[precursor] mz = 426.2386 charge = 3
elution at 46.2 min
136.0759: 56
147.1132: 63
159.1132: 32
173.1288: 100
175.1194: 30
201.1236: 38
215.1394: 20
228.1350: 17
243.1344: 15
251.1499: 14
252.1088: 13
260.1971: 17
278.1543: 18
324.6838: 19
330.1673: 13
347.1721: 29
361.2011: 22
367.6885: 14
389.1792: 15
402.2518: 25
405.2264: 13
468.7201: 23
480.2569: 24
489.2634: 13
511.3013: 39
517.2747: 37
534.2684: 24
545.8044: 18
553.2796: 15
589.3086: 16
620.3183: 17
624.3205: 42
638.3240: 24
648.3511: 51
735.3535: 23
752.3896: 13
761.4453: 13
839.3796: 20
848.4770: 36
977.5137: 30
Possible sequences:
#1 VSLESLHGGHLK | 99%
Molecular formula: C56H93N17O17
Precursor mass error: +0.3 ppm
Bonds covered: 8 of 11
Species: Bombyx mori
Order not fixed by the main ion series: V1-S2, G8-H10
Assigned peaks: [(147.1132, "y1+"), (159.1132, "a2+"), (252.1088, "internal HGG"), (260.1971, "y2+"), (324.6838, "y6++"), (330.1673, "internal SLE"), (480.2569, "y9-H2O++"), (489.2634, "y9++"), (511.3013, "y5+"), (545.8044, "y10++"), (648.3511, "y6+"), (761.4453, "y7+"), (848.4770, "y8+"), (977.5137, "y9+")]

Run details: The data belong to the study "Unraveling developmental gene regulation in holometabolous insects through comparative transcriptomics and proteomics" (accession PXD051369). Biological source: Bombyx mori. Protease for the digest: trypsin. The spectra come from Orbitrap Exploris 480, and fragmentation was by HCD.